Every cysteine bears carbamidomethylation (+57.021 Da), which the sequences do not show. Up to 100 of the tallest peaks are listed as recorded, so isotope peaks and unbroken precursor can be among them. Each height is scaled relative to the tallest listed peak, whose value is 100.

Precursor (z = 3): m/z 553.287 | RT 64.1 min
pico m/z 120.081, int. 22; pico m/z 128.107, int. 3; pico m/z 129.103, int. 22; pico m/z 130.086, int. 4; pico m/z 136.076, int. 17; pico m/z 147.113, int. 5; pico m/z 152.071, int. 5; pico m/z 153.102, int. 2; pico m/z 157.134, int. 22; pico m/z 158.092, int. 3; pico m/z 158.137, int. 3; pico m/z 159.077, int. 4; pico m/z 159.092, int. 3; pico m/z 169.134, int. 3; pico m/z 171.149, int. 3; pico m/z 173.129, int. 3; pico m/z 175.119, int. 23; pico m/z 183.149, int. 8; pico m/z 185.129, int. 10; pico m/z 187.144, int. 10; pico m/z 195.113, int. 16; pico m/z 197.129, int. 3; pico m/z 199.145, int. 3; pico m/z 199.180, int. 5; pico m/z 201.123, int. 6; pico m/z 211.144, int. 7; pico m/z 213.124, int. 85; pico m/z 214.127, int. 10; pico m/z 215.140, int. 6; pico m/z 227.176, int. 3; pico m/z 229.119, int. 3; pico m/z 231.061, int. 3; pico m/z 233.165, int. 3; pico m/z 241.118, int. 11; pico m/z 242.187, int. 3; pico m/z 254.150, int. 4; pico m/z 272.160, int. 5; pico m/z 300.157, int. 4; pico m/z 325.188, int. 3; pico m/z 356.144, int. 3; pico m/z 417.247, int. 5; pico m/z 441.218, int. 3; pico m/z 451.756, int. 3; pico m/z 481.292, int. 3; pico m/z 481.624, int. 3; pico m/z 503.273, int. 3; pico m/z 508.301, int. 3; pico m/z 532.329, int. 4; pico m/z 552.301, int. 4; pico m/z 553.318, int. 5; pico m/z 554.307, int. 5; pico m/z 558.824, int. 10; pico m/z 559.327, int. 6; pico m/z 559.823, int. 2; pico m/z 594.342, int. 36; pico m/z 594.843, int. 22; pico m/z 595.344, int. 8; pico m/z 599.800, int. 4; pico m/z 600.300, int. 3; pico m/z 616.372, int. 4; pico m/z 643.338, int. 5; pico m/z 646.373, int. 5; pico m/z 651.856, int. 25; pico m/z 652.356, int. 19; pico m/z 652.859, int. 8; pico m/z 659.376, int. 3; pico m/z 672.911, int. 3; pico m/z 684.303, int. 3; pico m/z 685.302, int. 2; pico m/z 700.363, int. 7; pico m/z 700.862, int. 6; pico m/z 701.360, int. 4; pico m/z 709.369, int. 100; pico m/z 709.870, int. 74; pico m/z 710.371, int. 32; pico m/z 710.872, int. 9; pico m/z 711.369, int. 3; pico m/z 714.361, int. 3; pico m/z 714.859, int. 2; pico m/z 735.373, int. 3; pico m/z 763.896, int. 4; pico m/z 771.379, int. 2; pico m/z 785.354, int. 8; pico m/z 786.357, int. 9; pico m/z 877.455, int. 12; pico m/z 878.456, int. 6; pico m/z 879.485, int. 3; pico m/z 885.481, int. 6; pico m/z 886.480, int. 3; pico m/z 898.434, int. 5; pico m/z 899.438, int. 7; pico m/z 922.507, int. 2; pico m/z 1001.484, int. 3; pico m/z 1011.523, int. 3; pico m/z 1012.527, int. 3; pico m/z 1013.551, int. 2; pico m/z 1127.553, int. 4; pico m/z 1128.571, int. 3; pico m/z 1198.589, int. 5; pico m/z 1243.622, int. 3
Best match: [+26.0157]-DVDDATLSRLELER
Est. probability: 0.80
Alternatives: something else [0.20]
Measured neutral mass: 1656.839 Da
Fragment annotation:
m/z 175.119: y1 +R
m/z 417.247: y3 +LE
m/z 659.376: y5 +LE
m/z 451.756: y7 2+ +SR
m/z 508.301: y8 2+ +L
m/z 558.824: y9 2+ +T
m/z 594.342: y10 2+ +A
m/z 651.856: y11 2+ +D
m/z 709.369: y12 2+ +D
m/z 241.118: b2 +[+26.0157]-DV
m/z 356.144: b3 +D
m/z 158.092: y1-NH3
m/z 885.481: y7-NH3
m/z 643.338: y11-NH3 2+
m/z 700.363: y12-H2O 2+
m/z 213.124: a2
m/z 173.129: int LS-CO
m/z 187.144: int TL-CO
m/z 197.129: int TL-H2O
m/z 201.123: int LS
m/z 215.140: int TL
m/z 231.061: int DD
m/z 214.127: a2 isotope
m/z 559.327: y9 2+ isotope
m/z 559.823: y9 2+ 2nd isotope
m/z 594.843: y10 2+ isotope
m/z 595.344: y10 2+ 2nd isotope
m/z 652.356: y11 2+ isotope
m/z 652.859: y11 2+ 2nd isotope
m/z 700.862: y12-H2O 2+ isotope
m/z 701.360: y12-H2O 2+ 2nd isotope
m/z 709.870: y12 2+ isotope
m/z 710.371: y12 2+ 2nd isotope
m/z 710.872: y12 2+ 3rd isotope
m/z 886.480: y7-NH3 isotope

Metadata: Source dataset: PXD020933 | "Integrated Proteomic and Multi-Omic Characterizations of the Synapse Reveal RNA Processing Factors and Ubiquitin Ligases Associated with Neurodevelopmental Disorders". Organisms in this study: Homo sapiens and Mus musculus. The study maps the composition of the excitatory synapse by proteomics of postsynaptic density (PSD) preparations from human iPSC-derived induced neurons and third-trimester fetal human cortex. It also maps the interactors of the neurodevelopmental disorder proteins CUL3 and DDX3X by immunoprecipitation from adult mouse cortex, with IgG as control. Protein digestion was performed with trypsin. Mass spectrometer: Q Exactive. Fragmentation method: HCD.